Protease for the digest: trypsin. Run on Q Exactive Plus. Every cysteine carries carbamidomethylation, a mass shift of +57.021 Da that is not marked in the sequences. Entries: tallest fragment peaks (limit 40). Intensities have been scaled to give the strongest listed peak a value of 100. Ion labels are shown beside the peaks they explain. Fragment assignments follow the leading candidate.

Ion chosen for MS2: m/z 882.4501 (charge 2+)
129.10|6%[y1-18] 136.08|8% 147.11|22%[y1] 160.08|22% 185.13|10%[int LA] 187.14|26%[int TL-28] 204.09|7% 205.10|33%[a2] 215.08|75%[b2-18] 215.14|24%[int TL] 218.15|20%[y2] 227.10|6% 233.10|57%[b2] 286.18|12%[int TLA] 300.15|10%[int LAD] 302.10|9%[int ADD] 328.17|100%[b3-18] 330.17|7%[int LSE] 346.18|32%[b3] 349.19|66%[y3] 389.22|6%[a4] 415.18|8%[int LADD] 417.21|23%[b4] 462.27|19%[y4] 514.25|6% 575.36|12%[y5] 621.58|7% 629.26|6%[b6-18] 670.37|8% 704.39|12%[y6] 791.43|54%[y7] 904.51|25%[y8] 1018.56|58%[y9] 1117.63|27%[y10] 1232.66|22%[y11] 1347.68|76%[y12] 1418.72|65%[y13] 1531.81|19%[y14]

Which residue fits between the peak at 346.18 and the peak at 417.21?
With a residue mass of 71.04, alanine (A) matches the gap of 71.03.

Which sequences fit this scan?
MTLADDVNLSELIMAK
ID confidence: 0.99